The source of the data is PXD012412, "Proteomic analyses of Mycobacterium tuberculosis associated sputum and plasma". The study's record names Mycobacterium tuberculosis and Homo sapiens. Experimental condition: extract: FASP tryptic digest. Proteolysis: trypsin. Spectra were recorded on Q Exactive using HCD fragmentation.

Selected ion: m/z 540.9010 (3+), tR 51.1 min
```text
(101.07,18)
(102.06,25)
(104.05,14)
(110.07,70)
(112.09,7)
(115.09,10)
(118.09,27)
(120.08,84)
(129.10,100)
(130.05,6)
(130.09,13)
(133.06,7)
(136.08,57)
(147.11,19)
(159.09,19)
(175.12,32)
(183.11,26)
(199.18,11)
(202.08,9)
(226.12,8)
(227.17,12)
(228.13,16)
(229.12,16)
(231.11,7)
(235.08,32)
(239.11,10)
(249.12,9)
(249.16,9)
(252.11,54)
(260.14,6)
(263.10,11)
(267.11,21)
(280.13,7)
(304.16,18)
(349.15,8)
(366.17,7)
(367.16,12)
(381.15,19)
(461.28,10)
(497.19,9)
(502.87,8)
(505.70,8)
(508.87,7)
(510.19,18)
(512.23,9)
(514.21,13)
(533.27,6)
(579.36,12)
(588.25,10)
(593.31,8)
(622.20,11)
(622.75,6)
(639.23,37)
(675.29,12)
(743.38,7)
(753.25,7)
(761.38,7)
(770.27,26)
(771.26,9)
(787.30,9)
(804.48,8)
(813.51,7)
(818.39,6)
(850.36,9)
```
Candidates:
1. NHEEEMKEFSNQV (confidence 0.99)
Molecular formula: C67H101N19O26S
Bond coverage: 7 of 12
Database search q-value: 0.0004
Precursor neutral mass: 1619.681 Da
Cleavage: one end was not made by the enzyme
Order not shown by the fragments: N1-H2, K7-E8, F9-Q12
Labelled peaks:
120.08 imm(F)
110.07 imm(H)
252.11 b2
639.23 b5
235.08 b2-NH3
118.09 y1
770.27 b6
102.06 imm(E)
381.15 b3
510.19 b4
101.07 imm(Q)
229.12 y2-NH3
228.13 y2-H2O
104.05 imm(M)
514.21 b8++
349.15 int. FSN
753.25 b6-NH3